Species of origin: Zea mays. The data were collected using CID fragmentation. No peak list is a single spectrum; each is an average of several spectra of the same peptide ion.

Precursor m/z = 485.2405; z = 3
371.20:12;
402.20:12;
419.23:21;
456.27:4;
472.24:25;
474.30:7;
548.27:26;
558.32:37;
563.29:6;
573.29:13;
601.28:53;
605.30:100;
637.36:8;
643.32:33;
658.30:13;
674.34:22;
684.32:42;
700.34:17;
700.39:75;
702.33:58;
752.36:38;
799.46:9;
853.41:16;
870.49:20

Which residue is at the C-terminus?
Arginine (R).

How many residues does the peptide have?
It has 12 residues.

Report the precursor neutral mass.
The m/z less the proton mass (1.00728), all multiplied by 3, is 1452.700 Da.

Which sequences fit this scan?
RVDTETFGEFPR
Estimated confidence: almost certain, 99%

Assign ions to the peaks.
y3 419.23
y4 548.27
y5 605.30
y6 752.36
y7 853.41
b3 371.20
b4 472.24
b5 601.28
b6 702.33
y3-NH3 402.20
b6-H2O 684.32
a5 573.29
a6 674.34

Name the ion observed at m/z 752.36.
At m/z 752.36 the ion is y6, which denotes the last 6 residues (FGEFPR), charge 1+.